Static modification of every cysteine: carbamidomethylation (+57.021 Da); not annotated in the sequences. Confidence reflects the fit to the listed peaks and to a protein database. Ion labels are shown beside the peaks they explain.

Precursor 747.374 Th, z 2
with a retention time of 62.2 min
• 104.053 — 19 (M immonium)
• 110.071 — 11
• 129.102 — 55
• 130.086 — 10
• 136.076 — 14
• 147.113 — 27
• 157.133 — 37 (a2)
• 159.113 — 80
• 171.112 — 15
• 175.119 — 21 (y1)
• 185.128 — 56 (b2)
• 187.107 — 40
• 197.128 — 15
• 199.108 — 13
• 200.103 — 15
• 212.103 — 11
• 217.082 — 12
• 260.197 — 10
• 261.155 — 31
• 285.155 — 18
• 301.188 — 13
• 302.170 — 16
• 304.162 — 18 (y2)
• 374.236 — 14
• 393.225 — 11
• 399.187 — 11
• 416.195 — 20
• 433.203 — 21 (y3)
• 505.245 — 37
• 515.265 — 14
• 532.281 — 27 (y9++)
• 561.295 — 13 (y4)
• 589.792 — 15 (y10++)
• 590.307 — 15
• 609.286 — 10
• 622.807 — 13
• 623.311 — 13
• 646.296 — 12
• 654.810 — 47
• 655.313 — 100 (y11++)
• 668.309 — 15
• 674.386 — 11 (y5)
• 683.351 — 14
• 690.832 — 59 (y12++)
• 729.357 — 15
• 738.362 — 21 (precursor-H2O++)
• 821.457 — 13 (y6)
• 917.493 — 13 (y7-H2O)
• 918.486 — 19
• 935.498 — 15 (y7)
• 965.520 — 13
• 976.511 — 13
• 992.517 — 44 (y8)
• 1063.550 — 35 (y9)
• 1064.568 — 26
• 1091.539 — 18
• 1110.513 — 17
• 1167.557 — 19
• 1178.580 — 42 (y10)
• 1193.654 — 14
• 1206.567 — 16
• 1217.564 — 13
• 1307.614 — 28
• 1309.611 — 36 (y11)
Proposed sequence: IAMDAGNFLKEER (confidence 99%)
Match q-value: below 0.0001 | Protein: Inositol-1-monophosphatase (DWX27_18110, A0A3E4L2B4) | Position in protein: 13-25 | Protein's organism: Bacteroides intestinalis
Probably mixed in: SVTDDNDLM[Oxidation]IINK, charge 2, m/z 747.36; its peaks: y1 147.113; b2 187.107; y2 261.155; y3 374.236; y8 976.511; y9 1091.539; y10 1206.567; y11 1307.614

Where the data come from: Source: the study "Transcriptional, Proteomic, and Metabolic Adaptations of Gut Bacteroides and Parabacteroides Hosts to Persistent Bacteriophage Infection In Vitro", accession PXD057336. Protease: trypsin. Setup: Orbitrap Exploris 480, HCD.